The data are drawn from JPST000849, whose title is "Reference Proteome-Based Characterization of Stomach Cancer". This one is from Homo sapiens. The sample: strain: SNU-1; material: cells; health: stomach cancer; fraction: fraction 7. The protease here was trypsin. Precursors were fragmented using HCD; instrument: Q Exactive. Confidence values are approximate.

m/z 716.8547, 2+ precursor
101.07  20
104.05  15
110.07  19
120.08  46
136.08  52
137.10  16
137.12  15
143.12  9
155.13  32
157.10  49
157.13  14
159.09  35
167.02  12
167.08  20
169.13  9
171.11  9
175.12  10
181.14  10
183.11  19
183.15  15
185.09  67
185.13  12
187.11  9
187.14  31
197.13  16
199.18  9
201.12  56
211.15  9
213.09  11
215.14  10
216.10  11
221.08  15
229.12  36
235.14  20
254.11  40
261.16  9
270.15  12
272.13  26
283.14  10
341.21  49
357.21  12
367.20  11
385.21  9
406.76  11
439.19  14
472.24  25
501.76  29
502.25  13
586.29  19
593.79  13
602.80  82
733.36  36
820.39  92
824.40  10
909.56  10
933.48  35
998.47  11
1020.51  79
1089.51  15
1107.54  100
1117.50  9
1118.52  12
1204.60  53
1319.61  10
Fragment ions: 155.13 [y1 +K(+8.01)]; 341.21 [y2 +W]; 472.24 [y3 +M]; 586.29 [y4 +N]; 733.36 [y5 +F]; 820.39 [y6 +S]; 933.48 [y7 +L]; 1020.51 [y8 +S]; 1107.54 [y9 +S]; 1204.60 [y10 +P]; 602.80 [y10²⁺]; 1319.61 [y11 +D]; 229.12 [b2 +ID]; 137.12 [y1-H2O]; 501.76 [y8-H2O²⁺]; 502.25 [y8-NH3²⁺]; 593.79 [y10-H2O²⁺]; 201.12 [a2]; 157.10 [int. PS-CO]; 167.08 [int. PS-H2O]; 185.09 [int. PS]; 213.09 [int. DP]; 254.11 [int. PSS-H2O]; 272.13 [int. PSS]; 385.21 [int. PSSL]; 104.05 [imm(M)]; 120.08 [imm(F)]; 159.09 [imm(W)]
Possible sequences:
- IDPSSLSFNMWK(+8.01) (almost certain, 99%)
Mods: a heavy SILAC label on K12
Matched intensity: 69%
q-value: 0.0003
Protein match: Scavenger receptor class B member 1 (SCARB1, Q8WTV0)
Species: Homo sapiens
Order not fixed by the main ion series: none